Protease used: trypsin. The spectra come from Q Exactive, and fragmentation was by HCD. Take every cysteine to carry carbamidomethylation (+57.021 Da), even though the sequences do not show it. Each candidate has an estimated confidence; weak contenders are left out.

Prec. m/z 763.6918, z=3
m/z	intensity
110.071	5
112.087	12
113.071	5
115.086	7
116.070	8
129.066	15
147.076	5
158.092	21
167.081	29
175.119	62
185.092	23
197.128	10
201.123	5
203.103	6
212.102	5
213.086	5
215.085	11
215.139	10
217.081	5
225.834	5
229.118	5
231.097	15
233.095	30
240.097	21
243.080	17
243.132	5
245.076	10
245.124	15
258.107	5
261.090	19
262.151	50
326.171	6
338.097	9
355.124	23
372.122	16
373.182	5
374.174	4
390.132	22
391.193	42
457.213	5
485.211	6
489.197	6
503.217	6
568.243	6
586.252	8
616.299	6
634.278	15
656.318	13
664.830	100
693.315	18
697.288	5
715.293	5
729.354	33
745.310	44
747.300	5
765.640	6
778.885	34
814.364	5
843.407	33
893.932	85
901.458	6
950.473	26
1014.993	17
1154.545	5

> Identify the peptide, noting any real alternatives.
EMEITEVEPPGRLDSSTQDR
Chance of being right: 0.98

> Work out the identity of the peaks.
112.087: immonium R-NH3, 158.092: y_1-NH3, 175.119: y_1, 197.128: internal-IT-H2O, 201.123: internal-EV-CO, 203.103: internal-TE-CO, 213.086: internal-TE-H2O, 215.139: internal-IT, 229.118: internal-EV, 231.097: internal-TE, 233.095: a_2, 243.080: b_2-H2O, 243.132: internal-EI, 261.090: b_2, 326.171: internal-VEP, 372.122: b_3-H2O, 374.174: internal-MEI, 390.132: b_3, 485.211: b_4-H2O, 503.217: b_4, 586.252: b_5-H2O, 616.299: y_11++, 656.318: y_12-NH3++, 664.830: y_12++, 693.315: y_6, 715.293: b_6-H2O, 729.354: y_13++, 778.885: y_14++, 814.364: b_7-H2O, 843.407: y_15++, 893.932: y_16++, 950.473: y_17++, 1014.993: y_18++

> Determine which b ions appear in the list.
b2, b3 and b4.

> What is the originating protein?
Bromodomain-containing protein 7 (BRD7, Q9NPI1), residues 498 to 517.

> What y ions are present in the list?
y1, y6, y11, y12, y13, y14, y15, y16, y17 and y18.

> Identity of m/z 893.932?
m/z 893.932 represents y_16++, namely the last 16 residues (TEVEPPGRLDSSTQDR), charge 2+.